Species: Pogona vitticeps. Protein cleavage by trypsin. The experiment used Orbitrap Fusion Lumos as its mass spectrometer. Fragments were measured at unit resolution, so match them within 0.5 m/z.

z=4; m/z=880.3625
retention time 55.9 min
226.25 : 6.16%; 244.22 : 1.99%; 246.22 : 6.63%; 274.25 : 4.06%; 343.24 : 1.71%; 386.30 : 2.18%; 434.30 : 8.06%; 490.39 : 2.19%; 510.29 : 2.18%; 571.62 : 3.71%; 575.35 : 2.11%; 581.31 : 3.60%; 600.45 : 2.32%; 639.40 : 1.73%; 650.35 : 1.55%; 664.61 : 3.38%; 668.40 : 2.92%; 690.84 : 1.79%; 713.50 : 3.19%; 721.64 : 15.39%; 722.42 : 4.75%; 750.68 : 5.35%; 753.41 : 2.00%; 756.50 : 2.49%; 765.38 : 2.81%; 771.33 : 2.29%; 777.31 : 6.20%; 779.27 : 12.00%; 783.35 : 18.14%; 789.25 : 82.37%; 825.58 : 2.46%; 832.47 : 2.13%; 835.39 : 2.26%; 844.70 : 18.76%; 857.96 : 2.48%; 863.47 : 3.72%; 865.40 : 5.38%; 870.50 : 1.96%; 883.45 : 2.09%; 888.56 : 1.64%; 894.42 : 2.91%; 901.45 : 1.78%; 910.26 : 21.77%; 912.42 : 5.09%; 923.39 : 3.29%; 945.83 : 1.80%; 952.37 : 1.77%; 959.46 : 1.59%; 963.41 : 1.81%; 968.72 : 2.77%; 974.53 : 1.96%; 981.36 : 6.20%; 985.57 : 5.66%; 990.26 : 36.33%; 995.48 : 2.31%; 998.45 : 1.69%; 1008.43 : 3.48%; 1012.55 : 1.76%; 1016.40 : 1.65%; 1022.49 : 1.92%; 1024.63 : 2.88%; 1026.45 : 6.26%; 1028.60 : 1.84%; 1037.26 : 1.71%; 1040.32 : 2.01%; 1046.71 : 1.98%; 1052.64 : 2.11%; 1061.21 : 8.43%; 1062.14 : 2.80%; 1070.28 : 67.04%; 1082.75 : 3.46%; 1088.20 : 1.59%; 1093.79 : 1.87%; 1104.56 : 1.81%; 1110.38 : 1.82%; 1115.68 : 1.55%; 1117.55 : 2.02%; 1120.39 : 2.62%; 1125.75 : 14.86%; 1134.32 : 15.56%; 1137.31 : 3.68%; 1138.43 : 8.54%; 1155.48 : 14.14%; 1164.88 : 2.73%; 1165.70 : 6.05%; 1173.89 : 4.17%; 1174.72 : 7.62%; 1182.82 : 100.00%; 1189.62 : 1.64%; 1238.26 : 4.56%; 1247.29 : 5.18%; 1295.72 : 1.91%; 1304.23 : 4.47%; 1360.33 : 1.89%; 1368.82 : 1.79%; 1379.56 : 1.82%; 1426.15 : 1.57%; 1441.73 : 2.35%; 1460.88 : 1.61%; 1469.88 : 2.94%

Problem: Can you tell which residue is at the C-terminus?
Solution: It is arginine (R).

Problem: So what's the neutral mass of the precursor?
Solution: The neutral mass is 3517.421 Da, from (m/z − 1.00728) × 4.

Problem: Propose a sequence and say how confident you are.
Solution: C(cam)LC(cam)FSDENEPQC(cam)C(cam)MMDNWRPC(cam)QPLKSR
Conf.: 0.99
Runners-up: none in contention

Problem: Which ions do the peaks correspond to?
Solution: 246.22 -> a2 | 274.25 -> b2 | 434.30 -> b3 | 581.31 -> b4 | 600.45 -> y5 | 668.40 -> b5 | 721.64 -> y11(2+) | 765.38 -> b6-18 | 779.27 -> y12(2+) | 783.35 -> b6 | 844.70 -> y13(2+) | 894.42 -> b7-18 | 910.26 -> y14(2+) | 912.42 -> b7 | 985.57 -> y8 | 990.26 -> y15(2+) | 1008.43 -> b8-18 | 1026.45 -> b8 | 1061.21 -> y16-18(2+) | 1070.28 -> y16(2+) | 1134.32 -> y17(2+) | 1138.43 -> b9-17 | 1155.48 -> b9 | 1182.82 -> y18(2+) | 1247.29 -> y19(2+) | 1304.23 -> y20(2+) | 1441.73 -> y11 | 1469.88 -> y23(2+)

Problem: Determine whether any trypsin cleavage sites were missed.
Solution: 1; cleavage was missed after K25.

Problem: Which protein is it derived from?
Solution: Carbonic anhydrase (LOC110086873, A0A6J0UUZ8), residues 227 to 253.

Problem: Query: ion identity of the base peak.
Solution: The ion observed at m/z 1182.82 is y18(2+). It represents the last 18 residues (PQCCMMDNWRPCQPLKSR), charge 2+.

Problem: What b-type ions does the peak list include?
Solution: b2, b3, b4, b5, b6, b7, b8 and b9.